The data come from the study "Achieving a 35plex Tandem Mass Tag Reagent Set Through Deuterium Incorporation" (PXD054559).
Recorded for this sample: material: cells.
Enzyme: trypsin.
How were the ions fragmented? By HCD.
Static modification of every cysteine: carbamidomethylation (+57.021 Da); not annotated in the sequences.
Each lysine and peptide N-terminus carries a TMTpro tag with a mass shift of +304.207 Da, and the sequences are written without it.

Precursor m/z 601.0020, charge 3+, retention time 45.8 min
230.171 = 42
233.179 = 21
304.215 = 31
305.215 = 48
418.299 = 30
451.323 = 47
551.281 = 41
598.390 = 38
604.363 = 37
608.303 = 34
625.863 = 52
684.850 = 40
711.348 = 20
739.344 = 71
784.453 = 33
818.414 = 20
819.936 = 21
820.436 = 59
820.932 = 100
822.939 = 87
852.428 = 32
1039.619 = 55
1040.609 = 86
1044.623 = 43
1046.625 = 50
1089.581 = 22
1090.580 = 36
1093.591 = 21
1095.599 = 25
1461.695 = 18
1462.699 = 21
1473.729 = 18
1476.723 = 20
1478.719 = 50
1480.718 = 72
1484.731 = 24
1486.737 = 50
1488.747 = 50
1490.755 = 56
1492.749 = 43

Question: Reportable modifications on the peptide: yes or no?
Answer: Yes, this peptide carries deamidation on N2.

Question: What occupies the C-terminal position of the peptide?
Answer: Lysine (K).

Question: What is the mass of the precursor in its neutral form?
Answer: That works out to 1799.984 Da: (m/z − 1.00728) × 3.

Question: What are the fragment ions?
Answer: 451.323 y1 +K, 304.215 y2(2+) +R, 625.863 y8(2+), 551.281 b2 +MN[+0.9840], 608.303 b3 +G, 739.344 b4 +M, 852.428 b5 +L, 711.348 a4, 305.215 tag ion

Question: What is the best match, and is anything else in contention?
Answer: MN[+0.9840]GMLLNDRK
P(correct): 99%

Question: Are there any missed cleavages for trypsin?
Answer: It contains 1, located after R9.

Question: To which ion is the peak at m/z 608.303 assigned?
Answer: Peak m/z 608.303 -> b3: the first 3 residues (MNG), charge 1+.